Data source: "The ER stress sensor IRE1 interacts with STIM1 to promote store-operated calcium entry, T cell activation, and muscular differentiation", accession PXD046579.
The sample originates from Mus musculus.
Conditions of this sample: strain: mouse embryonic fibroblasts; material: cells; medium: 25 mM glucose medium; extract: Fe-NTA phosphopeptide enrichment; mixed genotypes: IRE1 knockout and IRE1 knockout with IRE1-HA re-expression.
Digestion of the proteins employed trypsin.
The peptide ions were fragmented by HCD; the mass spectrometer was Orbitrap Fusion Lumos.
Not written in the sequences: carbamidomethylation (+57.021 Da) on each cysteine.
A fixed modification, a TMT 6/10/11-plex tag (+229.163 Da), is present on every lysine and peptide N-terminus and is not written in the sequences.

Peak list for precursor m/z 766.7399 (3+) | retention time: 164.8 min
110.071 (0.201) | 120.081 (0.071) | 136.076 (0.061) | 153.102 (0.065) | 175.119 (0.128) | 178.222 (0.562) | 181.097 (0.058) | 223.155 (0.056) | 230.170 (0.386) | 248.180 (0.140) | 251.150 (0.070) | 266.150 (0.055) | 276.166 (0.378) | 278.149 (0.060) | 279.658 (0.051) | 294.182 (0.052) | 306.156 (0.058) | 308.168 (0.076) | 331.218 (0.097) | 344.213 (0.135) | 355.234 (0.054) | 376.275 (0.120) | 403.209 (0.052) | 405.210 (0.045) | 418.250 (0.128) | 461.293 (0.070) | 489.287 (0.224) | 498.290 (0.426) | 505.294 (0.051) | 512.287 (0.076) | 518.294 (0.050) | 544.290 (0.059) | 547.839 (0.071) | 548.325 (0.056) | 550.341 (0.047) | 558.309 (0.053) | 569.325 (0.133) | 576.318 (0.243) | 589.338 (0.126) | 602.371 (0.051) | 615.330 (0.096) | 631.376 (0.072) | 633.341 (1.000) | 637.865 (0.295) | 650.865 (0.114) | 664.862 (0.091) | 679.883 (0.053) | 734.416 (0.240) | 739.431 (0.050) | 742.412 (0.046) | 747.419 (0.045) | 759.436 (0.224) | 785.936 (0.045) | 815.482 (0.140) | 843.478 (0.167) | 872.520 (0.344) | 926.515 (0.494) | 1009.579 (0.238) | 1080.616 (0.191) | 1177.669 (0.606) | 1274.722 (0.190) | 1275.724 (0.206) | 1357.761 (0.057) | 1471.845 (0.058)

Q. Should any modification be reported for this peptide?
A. Modified: yes (phosphorylation on T8).

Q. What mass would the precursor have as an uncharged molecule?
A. Computed: 2297.198 Da. Method: (m/z − 1.00728) × 3.

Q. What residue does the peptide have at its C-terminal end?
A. Arginine [R].

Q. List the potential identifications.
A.
1. TSASGPLT[+79.9663]PPAHLQLLETR, 99%

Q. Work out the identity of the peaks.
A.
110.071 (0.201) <H immonium> | 120.081 (0.071) <?> | 136.076 (0.061) <?> | 153.102 (0.065) <?> | 175.119 (0.128) <y(1)> | 178.222 (0.562) <?> | 181.097 (0.058) <?> | 223.155 (0.056) <internal-HL-CO> | 230.170 (0.386) <tag ion> | 248.180 (0.140) <?> | 251.150 (0.070) <internal-HL> | 266.150 (0.055) <internal-PPA> | 276.166 (0.378) <y(2)> | 278.149 (0.060) <?> | 279.658 (0.051) <?> | 294.182 (0.052) <?> | 306.156 (0.058) <internal-PAH> | 308.168 (0.076) <?> | 331.218 (0.097) <b(1)> | 344.213 (0.135) <?> | 355.234 (0.054) <internal-LQL> | 376.275 (0.120) <?> | 403.209 (0.052) <internal-PPAH> | 405.210 (0.045) <y(3)> | 418.250 (0.128) <b(2)> | 461.293 (0.070) <a(3)> | 489.287 (0.224) <b(3)> | 498.290 (0.426) <?> | 505.294 (0.051) <y(8) 2+> | 512.287 (0.076) <?> | 518.294 (0.050) <y(4)> | 544.290 (0.059) <?> | 547.839 (0.071) <?> | 548.325 (0.056) <a(4)> | 550.341 (0.047) <?> | 558.309 (0.053) <b(4)-H2O> | 569.325 (0.133) <?> | 576.318 (0.243) <b(4)> | 589.338 (0.126) <y(10) 2+> | 602.371 (0.051) <?> | 615.330 (0.096) <b(5)-H2O> | 631.376 (0.072) <y(5)> | 633.341 (1.000) <b(5)> | 637.865 (0.295) <y(11) 2+> | 650.865 (0.114) <?> | 664.862 (0.091) <b(12)-H3PO4 2+> | 679.883 (0.053) <?> | 734.416 (0.240) <?> | 739.431 (0.050) <?> | 742.412 (0.046) <y(6)-NH3> | 747.419 (0.045) <?> | 759.436 (0.224) <y(6)> | 785.936 (0.045) <?> | 815.482 (0.140) <a(7)> | 843.478 (0.167) <b(7)> | 872.520 (0.344) <y(7)> | 926.515 (0.494) <b(8)-H3PO4> | 1009.579 (0.238) <y(8)> | 1080.616 (0.191) <y(9)> | 1177.669 (0.606) <y(10)> | 1274.722 (0.190) <y(11)> | 1275.724 (0.206) <y(11) 13C> | 1357.761 (0.057) <y(12)-H3PO4> | 1471.845 (0.058) <?>

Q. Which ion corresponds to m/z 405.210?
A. Ion: y(3). m/z: 405.210. Corresponds to the last 3 residues (ETR), charge 1+.

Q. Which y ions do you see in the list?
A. y1, y2, y3, y4, y5, y6, y7, y8, y9, y10 and y11.

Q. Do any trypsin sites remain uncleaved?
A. No, none.